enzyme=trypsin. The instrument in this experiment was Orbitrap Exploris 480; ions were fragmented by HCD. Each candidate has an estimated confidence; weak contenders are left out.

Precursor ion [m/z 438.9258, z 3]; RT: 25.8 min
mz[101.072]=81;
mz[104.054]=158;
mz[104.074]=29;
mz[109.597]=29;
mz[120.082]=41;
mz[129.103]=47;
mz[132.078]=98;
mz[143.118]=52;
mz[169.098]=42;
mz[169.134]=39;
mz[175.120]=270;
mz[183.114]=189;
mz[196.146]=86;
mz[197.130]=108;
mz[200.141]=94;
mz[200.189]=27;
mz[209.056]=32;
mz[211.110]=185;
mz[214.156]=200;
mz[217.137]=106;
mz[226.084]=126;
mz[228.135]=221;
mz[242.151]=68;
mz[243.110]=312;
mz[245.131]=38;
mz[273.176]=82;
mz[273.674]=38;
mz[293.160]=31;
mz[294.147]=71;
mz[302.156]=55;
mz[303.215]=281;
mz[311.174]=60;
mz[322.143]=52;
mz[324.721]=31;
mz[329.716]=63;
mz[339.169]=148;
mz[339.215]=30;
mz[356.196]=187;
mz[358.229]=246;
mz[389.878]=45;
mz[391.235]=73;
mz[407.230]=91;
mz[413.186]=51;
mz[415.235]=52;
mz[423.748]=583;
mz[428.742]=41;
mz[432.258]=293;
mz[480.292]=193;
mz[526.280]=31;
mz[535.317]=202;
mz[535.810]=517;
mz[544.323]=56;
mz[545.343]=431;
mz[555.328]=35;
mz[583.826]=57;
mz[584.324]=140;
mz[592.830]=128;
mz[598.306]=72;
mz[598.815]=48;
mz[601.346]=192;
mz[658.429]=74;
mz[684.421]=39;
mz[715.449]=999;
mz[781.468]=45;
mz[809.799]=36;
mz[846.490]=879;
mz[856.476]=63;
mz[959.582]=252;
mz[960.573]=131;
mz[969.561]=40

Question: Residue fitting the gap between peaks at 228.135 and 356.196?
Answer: With a residue mass of 128.059, glutamine (Q) matches the gap of 128.061.

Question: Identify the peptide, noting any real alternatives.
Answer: LNQIMGLIEKR [0.99]

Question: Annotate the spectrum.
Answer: 715.45: y6 | 846.49: y7 | 423.75: y7²⁺ | 535.81: y9-NH3²⁺ | 545.34: y4 | 243.11: internal NQ | 432.26: y3 | 303.22: y2 | 175.12: y1 | 959.58: y8 | 358.23: y6²⁺ | 228.14: b2 | 535.32: y9-H2O²⁺ | 214.16: internal QI-CO | 480.29: y8²⁺ | 601.35: y10²⁺ | 356.20: b3 | 211.11: b2-NH3 | 104.05: imm(M) | 339.17: b3-NH3 | 592.83: y10-NH3²⁺ | 217.14: internal IM-CO | 200.14: a2 | 273.18: y4²⁺ | 101.07: imm(Q) | 658.43: y5 | 242.15: internal QI | 329.72: y5²⁺ | 544.32: y9²⁺ | 302.16: internal IMG | 415.24: y3-NH3 | 245.13: internal IM

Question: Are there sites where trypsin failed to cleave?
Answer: Missed cleavage count: 1; located after K10.